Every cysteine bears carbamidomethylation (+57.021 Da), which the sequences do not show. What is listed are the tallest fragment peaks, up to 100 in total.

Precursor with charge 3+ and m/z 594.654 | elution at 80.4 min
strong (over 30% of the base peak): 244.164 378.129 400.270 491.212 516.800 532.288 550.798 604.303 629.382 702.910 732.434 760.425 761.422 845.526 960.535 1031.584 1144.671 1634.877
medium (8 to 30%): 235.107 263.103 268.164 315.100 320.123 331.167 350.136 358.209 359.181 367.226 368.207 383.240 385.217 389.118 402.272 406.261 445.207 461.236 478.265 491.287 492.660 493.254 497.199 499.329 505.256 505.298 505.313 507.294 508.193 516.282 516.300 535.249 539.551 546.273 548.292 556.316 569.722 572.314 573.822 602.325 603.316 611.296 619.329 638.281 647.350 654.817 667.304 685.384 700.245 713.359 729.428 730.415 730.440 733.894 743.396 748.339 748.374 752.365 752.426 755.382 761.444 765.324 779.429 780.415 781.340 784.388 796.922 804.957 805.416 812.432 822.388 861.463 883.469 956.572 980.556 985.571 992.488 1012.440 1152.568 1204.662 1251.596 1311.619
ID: FDDFLLADILNTTKR
Conf.: 0.99
Not ruled out: none found
Modified residues: none | Formula: C81H128N20O25 | Share of listed intensity explained: 34% | Backbone bonds with an ion: 10 of 14 | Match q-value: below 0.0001 | Source protein: Magnesium transport protein CorA (corA, A0A1M5M5I4) | Location: 83-97 | Protein's organism: Flavobacterium johnsoniae | Measured neutral mass: 1780.940 Da
Peaks accounted for:
a_2: 235.107
b_2: 263.103
a_3: 350.136
y_6-NH3^2+: 358.209
b_3: 378.129
internal DDFL: 491.212
y_4: 505.313
y_9-H2O^2+: 507.294
y_9^2+: 516.300
y_5-NH3: 602.325
y_11^2+: 629.382
b_5: 638.281
y_12^2+: 702.910
y_6: 732.434
y_13^2+: 760.425
b_7: 822.388
y_7: 845.526
y_8: 960.535
y_9: 1031.584
y_10: 1144.671
y_14: 1634.877

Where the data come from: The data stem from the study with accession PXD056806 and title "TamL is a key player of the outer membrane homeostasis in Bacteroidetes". Sample origin: Flavobacterium johnsoniae. Outer membrane or OMV proteins digested by FASP with trypsin; nanoLC (C18 Aurora 25 cm, 60 min gradient) on timsTOF Pro with DDA-PASEF. The peptides come from proteins digested with trypsin. Spectrometer: timsTOF Pro.